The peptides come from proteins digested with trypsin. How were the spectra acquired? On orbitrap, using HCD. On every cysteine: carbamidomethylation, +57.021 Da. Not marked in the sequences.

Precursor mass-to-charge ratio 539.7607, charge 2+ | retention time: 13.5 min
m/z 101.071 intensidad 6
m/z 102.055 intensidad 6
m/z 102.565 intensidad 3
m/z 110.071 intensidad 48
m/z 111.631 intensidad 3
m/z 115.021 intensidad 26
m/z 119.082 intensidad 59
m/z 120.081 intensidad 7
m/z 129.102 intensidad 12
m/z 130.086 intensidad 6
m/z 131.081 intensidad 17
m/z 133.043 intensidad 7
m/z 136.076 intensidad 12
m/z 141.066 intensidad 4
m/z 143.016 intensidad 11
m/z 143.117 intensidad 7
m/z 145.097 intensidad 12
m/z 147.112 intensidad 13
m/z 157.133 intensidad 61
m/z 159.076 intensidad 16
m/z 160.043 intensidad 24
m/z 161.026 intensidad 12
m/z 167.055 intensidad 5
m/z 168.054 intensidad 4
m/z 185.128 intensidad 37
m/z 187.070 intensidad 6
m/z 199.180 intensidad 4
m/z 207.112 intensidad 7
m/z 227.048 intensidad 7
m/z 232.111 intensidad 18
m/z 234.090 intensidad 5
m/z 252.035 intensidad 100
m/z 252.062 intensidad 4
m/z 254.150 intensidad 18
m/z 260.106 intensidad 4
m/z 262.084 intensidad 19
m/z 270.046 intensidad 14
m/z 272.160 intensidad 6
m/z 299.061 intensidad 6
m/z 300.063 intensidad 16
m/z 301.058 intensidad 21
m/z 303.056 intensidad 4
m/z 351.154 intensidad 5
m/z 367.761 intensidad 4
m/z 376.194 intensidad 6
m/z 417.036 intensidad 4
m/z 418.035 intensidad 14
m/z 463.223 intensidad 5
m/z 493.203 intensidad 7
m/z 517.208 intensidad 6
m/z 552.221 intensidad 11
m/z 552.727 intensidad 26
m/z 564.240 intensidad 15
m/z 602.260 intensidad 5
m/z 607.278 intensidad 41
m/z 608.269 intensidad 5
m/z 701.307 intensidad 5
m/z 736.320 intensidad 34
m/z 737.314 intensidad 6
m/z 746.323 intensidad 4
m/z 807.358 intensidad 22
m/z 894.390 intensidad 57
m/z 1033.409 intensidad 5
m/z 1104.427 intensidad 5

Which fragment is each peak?
376.194 y4
463.223 y5 +S
607.278 y7 +GS
736.320 y8 +E
807.358 y9 +A
894.390 y10 +S
185.128 b2 +AL
272.160 b3 +S
254.150 b3-H2O
157.133 a2
102.055 imm(E)

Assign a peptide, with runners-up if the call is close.
ALSAEGSSGGSR [firm]